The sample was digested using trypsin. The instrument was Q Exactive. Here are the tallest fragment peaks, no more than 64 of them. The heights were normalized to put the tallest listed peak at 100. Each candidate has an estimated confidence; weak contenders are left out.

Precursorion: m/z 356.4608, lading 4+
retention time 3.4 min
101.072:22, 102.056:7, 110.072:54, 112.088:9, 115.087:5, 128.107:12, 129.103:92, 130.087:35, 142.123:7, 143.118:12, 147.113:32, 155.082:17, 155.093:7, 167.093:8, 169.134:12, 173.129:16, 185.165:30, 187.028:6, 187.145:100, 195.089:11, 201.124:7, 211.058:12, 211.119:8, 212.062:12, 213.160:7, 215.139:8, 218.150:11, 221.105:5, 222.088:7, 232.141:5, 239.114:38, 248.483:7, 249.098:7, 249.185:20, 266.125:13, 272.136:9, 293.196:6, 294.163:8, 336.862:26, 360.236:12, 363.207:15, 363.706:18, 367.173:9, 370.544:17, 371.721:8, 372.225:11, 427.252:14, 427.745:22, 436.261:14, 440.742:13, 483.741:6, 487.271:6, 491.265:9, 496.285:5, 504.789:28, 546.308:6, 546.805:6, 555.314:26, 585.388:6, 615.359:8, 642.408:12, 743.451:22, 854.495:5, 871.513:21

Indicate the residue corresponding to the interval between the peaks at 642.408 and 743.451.
The gap comes to 101.043. The residue that fits is threonine (T), residue mass 101.048.

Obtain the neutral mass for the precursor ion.
1421.814 Da, i.e. (m/z − 1.00728) × 4.

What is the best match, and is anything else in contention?
TLVTHQTGPKGRK
Posterior probability: 0.99

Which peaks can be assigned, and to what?
101.072 Imm-Q, 110.072 Imm-H, 112.088 Imm-R-NH3, 129.103 y(1)-H2O, 130.087 y(1)-NH3, 147.113 y(1), 155.082 internal GP, 173.129 internal VT-CO, 185.165 internal LV-CO, 187.145 a(2), 201.124 internal VT, 211.119 internal TH-CO, 213.160 internal LV, 215.139 b(2), 221.105 internal TH-H2O, 239.114 internal TH, 266.125 internal HQ, 293.196 y(5)^2+, 336.862 y(9)^3+, 360.236 y(3), 367.173 internal THQ, 370.544 y(10)^3+, 427.252 y(8)-H2O^2+, 427.745 y(8)-NH3^2+, 436.261 y(8)^2+, 504.789 y(9)^2+, 546.308 y(10)-H2O^2+, 546.805 y(10)-NH3^2+, 555.314 y(10)^2+, 585.388 y(5), 642.408 y(6), 743.451 y(7), 871.513 y(8)

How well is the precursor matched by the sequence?
Computed m/z 356.4599, giving +2.7 ppm error.

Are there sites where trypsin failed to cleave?
The chain stayed uncut after K10 and R12, which makes 2.

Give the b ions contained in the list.
b2.